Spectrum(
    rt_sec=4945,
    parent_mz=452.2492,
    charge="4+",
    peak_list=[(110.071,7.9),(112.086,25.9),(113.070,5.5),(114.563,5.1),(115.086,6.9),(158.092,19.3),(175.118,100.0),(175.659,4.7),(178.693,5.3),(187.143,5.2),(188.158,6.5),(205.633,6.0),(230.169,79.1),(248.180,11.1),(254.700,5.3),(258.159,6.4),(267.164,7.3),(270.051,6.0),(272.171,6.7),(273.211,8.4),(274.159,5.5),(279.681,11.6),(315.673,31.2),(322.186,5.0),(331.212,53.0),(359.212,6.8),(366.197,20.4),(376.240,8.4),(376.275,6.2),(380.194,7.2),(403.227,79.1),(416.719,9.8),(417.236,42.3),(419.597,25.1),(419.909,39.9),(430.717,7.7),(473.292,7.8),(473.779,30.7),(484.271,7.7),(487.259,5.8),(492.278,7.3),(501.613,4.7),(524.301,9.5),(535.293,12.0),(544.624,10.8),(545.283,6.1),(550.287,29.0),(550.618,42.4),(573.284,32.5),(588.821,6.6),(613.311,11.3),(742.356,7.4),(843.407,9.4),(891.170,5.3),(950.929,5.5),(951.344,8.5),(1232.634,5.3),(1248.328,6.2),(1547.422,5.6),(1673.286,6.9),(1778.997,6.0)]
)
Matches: {"(tmt)-ERDETIGDK(tmt)ER": "99%"}
Modifications: a TMT 6/10/11-plex tag on the N-terminus and a TMT 6/10/11-plex tag on K9
Formula: C69[13C]8H130N20[15N]2O27
Calculated mass: 1804.9685 Da
Cleavages seen: 9 of 10
Source protein: Uncharacterized protein (CHLRE_04g217914v5, A0A2K3DTF4)
Protein positions: 915-925
Organism: Chlamydomonas reinhardtii
Observed mass: 1804.968 Da
Stretches of unproven order: G7-D8
Marked peaks: imm(R-NH3) 112.086, y1-NH3 158.092, y1 175.118, intact tag 230.169, b2++ 258.159, b3++ 315.673, y3++ 331.212, b1 359.212, b4++ 380.194, y5++ 417.236, b5++ 430.717, int DK(tmt) 473.292, y6++ 473.779, b6++ 487.259, b9+++ 501.613, y7++ 524.301, b10+++ 544.624, b8++ 573.284, y8++ 588.821, b3-NH3 613.311, b4-NH3 742.356, b5-NH3 843.407

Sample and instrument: Biological source: Chlamydomonas reinhardtii. The study asks how the kinase CDKL5 (LF5) is activated by LF2 and how its loss changes cilia in Chlamydomonas. Purified flagella from wild type and lf5 mutant cells, along with CDKL5 mutant and rescued strains, were compared by TMT-labelled proteomics and phosphoproteomics. Each run holds a TMT mix of several strains. Experimental condition: method: TMT 6-plex, Q Exactive Plus. Proteolysis: trypsin. How were the ions fragmented? By HCD.